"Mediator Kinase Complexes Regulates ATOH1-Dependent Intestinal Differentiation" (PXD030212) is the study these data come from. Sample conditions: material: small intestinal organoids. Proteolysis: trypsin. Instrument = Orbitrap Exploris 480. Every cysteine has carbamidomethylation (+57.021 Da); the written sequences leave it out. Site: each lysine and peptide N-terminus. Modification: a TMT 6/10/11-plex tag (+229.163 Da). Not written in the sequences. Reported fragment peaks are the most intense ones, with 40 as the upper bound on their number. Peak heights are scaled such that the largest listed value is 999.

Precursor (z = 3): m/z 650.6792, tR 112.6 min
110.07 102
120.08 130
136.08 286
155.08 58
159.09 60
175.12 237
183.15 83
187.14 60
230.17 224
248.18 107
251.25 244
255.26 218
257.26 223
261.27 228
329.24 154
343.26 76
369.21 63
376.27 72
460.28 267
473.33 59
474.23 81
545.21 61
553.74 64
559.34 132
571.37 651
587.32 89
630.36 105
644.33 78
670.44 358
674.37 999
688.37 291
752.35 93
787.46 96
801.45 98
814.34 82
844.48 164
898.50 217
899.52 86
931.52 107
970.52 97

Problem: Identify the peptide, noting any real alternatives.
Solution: VMVDLGSGPLTLM(ox)TDR, almost certain, 99%

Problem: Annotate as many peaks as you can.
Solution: 175.12 is y1, 230.17 is cleaved tag, 329.24 is b1, 369.21 is int. GPLT, 460.28 is b2, 474.23 is y4-CH4SO, 559.34 is b3, 587.32 is y5-CH4SO, 674.37 is b4, 688.37 is y6-CH4SO, 752.35 is y6, 787.46 is b5, 844.48 is b6, 898.50 is y8-CH4SO, 931.52 is b7, 970.52 is b8-H2O

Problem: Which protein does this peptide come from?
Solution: Laminin subunit alpha-1 (Lama1, P19137), residues 2372 to 2387.